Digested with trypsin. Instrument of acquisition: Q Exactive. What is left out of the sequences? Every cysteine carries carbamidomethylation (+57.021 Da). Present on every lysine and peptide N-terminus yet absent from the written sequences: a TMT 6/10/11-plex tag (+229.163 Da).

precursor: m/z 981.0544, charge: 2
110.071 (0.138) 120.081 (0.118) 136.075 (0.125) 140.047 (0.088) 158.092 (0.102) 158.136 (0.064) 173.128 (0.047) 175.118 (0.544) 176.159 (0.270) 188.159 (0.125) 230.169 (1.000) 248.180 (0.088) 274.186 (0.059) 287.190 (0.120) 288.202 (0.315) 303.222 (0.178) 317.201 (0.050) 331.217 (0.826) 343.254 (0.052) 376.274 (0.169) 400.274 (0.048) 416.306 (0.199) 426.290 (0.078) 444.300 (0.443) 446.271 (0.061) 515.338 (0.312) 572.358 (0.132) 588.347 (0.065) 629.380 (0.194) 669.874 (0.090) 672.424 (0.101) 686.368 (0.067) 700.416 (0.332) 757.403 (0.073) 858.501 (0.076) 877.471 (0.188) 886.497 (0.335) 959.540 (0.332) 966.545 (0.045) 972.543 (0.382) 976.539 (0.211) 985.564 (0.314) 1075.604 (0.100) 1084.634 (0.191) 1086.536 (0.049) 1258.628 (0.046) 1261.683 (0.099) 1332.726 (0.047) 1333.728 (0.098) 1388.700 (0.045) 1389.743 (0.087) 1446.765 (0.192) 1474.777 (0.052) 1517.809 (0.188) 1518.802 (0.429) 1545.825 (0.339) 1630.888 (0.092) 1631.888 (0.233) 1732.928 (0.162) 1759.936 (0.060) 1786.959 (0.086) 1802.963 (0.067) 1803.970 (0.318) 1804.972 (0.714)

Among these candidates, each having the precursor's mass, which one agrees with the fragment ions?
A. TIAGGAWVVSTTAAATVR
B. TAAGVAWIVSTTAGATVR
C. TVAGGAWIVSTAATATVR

Answer A: TIAGGAWVVSTTAAATVR. The matched b and y ions number 22 for A, 12 for B and 10 for C.

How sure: very strong, 99%
What each peak is:
y1-NH3+ 158.092
y1+ 175.118
cleaved tag 230.169
y2+ 274.186
a1+ 303.222
b1+ 331.217
a2+ 416.306
b2-H2O+ 426.290
b2+ 444.300
y4+ 446.271
b3+ 515.338
b4+ 572.358
y6+ 588.347
b5+ 629.380
a6+ 672.424
y14-H2O++ 686.368
b6+ 700.416
a7+ 858.501
y9+ 877.471
b7+ 886.497
prec-NH3++ 972.543
y10+ 976.539
b8+ 985.564
y11+ 1075.604
b9+ 1084.634
y12+ 1261.683
y13+ 1332.726
y14+ 1389.743
y15+ 1446.765
y16+ 1517.809
y17+ 1630.888